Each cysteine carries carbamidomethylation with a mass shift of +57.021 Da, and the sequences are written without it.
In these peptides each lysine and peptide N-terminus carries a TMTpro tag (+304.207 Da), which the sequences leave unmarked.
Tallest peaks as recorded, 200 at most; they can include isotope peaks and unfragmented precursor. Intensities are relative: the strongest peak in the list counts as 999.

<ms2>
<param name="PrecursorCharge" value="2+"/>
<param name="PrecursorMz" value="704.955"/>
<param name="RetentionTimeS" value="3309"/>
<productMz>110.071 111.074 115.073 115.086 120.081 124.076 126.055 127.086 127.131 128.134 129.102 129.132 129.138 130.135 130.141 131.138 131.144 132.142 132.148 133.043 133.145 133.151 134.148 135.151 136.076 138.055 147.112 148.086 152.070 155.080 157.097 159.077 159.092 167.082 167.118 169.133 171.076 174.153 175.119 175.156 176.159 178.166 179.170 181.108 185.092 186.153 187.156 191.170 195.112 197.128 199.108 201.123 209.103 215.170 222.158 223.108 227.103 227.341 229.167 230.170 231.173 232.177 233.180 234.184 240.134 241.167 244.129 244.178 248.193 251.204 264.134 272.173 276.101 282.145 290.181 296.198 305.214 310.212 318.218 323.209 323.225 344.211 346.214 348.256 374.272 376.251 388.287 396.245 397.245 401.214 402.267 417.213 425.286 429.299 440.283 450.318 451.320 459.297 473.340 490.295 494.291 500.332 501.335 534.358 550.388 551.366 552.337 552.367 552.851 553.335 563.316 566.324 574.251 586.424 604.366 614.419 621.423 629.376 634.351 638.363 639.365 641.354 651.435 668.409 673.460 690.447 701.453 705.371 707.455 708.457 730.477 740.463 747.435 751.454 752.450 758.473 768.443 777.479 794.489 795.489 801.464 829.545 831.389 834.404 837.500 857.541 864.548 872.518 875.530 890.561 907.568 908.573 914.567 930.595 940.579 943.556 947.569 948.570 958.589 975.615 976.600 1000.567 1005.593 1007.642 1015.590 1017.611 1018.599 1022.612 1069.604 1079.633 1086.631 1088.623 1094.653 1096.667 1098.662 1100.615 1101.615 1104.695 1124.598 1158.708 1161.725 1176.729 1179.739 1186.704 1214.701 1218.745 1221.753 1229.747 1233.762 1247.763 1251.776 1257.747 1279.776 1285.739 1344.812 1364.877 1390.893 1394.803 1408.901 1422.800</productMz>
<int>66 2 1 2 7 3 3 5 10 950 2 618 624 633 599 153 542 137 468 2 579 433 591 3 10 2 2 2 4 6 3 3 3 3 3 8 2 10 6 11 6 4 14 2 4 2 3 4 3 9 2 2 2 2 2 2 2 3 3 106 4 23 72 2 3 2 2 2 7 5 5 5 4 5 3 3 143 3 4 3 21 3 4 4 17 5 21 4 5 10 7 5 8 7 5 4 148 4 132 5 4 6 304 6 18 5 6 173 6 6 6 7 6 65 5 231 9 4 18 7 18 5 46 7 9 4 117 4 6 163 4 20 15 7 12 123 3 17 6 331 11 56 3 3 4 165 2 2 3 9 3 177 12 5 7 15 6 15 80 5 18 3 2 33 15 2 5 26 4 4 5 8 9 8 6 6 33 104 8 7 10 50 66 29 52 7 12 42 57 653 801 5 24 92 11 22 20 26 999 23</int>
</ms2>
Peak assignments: 451.320 [y1 +K] | 552.367 [y2 +T] | 651.435 [y3 +V] | 708.457 [y4 +G] | 795.489 [y5 +S] | 908.573 [y6 +I] | 1007.642 [y7 +V] | 402.267 [b1 +P] | 501.335 [b2 +V] | 614.419 [b3 +I] | 701.453 [b4 +S] | 758.473 [b5 +G] | 857.541 [b6 +V] | 958.589 [b7 +T] | 534.358 [y2-H2O] | 690.447 [y4-H2O] | 777.479 [y5-H2O] | 890.561 [y6-H2O] | 740.463 [b5-H2O] | 940.579 [b7-H2O] | 374.272 [a1] | 473.340 [a2] | 586.424 [a3] | 673.460 [a4] | 730.477 [a5] | 829.545 [a6] | 930.595 [a7] | 1408.901 [p] | 244.129 [int(SGV)] | 305.214 [whole tag] | 127.131 [tag reporter] | 128.134 [tag reporter] | 129.132 [tag reporter] | 129.138 [tag reporter] | 130.135 [tag reporter] | 130.141 [tag reporter] | 131.138 [tag reporter] | 131.144 [tag reporter] | 132.142 [tag reporter] | 132.148 [tag reporter] | 133.145 [tag reporter] | 133.151 [tag reporter] | 134.148 [tag reporter] | 135.151 [tag reporter]
Candidate: PVISGVTK, probability 0.99
Molecular formula: C52[13C]14H115N11[15N]4O17; Calculated monoisotopic mass: 1407.8946 Da; Backbone bonds with an ion: 7 of 7; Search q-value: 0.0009; Measured neutral mass: 1407.895 Da; Peptide ends: one end was not made by the enzyme

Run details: Taxon: Rattus norvegicus. Experimental condition: material: hippocampus; time: aged (70 weeks old at start); tmt mix: ethanol gavage and water gavage rats; fraction: 16. The proteins underwent trypsin digestion. Acquisition instrument: Q Exactive HF.